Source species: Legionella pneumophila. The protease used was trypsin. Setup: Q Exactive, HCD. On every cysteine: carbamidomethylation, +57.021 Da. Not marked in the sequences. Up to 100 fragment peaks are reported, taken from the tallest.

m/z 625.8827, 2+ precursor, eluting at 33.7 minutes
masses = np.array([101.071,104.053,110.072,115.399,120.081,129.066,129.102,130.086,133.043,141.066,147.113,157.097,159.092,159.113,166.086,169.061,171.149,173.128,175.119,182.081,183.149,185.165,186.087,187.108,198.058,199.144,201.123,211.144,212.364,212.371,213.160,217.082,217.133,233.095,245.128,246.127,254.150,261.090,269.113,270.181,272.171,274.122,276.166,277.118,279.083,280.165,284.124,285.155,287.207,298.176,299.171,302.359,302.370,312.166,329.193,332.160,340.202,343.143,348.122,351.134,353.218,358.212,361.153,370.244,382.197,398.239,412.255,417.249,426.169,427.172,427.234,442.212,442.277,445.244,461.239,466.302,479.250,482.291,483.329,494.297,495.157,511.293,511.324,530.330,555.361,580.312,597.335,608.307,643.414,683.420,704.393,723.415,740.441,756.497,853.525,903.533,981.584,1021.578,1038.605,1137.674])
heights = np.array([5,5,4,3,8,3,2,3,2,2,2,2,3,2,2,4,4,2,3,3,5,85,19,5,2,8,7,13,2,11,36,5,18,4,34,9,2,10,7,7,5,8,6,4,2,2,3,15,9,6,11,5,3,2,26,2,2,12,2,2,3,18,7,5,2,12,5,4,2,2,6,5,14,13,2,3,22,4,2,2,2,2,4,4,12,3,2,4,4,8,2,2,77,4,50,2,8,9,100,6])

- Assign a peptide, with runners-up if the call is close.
  #1 IVGQLGQILGPR, 99%

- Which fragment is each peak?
  101.071 is imm(Q), 129.102 is int VG-CO, 157.097 is int VG, 175.119 is y1, 185.165 is a2, 186.087 is int GQ, 213.160 is b2, 270.181 is b3, 272.171 is y2, 285.155 is int VGQ, 299.171 is int GQL, 312.166 is y3-NH3, 329.193 is y3, 370.244 is a4, 398.239 is b4, 412.255 is int LGQI, 442.277 is y4, 483.329 is a5, 494.297 is b5-NH3, 511.293 is y10-NH3++, 511.324 is b5, 555.361 is y5, 683.420 is y6, 723.415 is y7-NH3, 740.441 is y7, 853.525 is y8, 981.584 is y9, 1021.578 is y10-NH3, 1038.605 is y10, 1137.674 is y11

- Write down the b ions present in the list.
  b2, b3, b4 and b5.